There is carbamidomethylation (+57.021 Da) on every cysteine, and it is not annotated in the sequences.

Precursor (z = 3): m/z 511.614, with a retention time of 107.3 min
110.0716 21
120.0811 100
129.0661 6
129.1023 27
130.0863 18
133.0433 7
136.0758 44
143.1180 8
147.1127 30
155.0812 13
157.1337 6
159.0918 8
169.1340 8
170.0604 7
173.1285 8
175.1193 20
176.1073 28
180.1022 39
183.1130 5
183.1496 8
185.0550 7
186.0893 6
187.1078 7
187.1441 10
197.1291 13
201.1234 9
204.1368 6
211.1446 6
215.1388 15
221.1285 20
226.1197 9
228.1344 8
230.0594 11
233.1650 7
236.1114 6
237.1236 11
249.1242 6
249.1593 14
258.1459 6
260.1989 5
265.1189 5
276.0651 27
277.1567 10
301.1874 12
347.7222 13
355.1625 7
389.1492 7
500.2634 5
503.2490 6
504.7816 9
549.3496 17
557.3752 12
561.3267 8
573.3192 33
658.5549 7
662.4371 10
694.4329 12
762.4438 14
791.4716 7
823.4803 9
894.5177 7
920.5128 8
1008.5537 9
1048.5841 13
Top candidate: FTYLNAEHGLVIR [secure]
Formula: C71H109N19O19
Calculated mass: 1531.8147 Da
Intensity explained: 34%
Backbone bonds with an ion: 8 of 12
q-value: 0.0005
Residues whose order the peaks leave open: F1-T2, G9-I12
Fragment annotation: imm(F) 120.0811 | imm(Y) 136.0758 | imm(H) 110.0716 | a2 221.1285 | y1 175.1193 | y6++ 347.7222 | y5 557.3752 | y6 694.4329 | y9 1008.5537 | y9++ 504.7816 | y7 823.4803 | y10++ 561.3267 | y8 894.5177 | b2 249.1242

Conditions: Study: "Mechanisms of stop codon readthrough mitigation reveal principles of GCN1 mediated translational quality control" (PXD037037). The study's record names Caenorhabditis elegans and Homo sapiens. Digestion: trypsin. Fragmentation by HCD; spectra measured on Q Exactive HF.